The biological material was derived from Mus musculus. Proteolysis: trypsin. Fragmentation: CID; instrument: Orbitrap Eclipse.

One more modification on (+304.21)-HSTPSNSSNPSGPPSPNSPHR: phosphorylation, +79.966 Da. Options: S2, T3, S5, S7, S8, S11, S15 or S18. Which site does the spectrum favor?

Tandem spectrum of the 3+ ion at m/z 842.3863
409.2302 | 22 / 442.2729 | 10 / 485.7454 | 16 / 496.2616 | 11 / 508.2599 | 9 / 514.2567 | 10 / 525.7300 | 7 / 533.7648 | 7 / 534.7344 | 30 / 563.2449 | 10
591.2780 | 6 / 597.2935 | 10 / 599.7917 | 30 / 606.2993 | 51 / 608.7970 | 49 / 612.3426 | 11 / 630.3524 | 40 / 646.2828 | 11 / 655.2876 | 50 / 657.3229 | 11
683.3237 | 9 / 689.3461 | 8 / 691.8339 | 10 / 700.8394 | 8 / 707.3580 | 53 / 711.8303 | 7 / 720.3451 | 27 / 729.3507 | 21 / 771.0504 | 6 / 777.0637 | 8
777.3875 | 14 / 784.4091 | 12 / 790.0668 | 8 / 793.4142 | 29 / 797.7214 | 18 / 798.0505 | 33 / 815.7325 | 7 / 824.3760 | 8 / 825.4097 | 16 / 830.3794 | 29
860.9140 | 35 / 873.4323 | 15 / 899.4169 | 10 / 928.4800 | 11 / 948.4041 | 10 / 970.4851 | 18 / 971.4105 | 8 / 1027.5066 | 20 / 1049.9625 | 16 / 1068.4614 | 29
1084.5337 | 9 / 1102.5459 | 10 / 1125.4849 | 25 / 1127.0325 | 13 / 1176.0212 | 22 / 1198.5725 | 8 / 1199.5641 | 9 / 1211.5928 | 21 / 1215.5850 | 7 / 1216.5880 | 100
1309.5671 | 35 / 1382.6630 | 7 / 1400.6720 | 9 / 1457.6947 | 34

With the modification on S15 there is a fit to y4+ at 496.2616 and y6+ at 707.3580; with it on S18 there is not. The ion evidence from y9++ at 534.7344, y9+ at 1068.4614 and b12+ at 1457.6947 matches a modified S15 and not a modification on S11. Ion(s) b9++ at 608.7970, y12++ at 655.2876 and b9+ at 1216.5880: match for S15, no match for S8. The modification sits at S15, so the peptide is (+304.21)-HSTPSNSSNPSGPPS(+79.97)PNSPHR.

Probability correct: 99%
Peak identities: 409.2302 y3+, 496.2616 y4+, 707.3580 y6+, 971.4105 y8+, 1068.4614 y9+, 534.7344 y9++, 1125.4849 y10+, 563.2449 y10++, 1309.5671 y12+, 655.2876 y12++, 948.4041 y18++, 442.2729 b1+, 630.3524 b3+, 928.4800 b6+, 508.2599 b7++, 1102.5459 b8+, 1216.5880 b9+, 608.7970 b9++, 657.3229 b10++, 1400.6720 b11+, 700.8394 b11++, 1457.6947 b12+, 729.3507 b12++, 1176.0212 b20++, 689.3461 y6-H2O+, 873.4323 y8-H3PO4+, 970.4851 y9-H3PO4+, 485.7454 y9-H3PO4++, 525.7300 y9-H2O++, 1027.5066 y10-H3PO4+, 514.2567 y10-H3PO4++, 1211.5928 y12-H3PO4+, 606.2993 y12-H3PO4++, 646.2828 y12-H2O++, 899.4169 y18-H3PO4++, 612.3426 b3-H2O+, 1084.5337 b8-H2O+, 1198.5725 b9-H2O+, 1199.5641 b9-NH3+, 599.7917 b9-H2O++, 1382.6630 b11-H2O+, 691.8339 b11-H2O++, 720.3451 b12-H2O++, 860.9140 b15-H3PO4++, 1049.9625 b18-H2O++, 1127.0325 b20-H3PO4++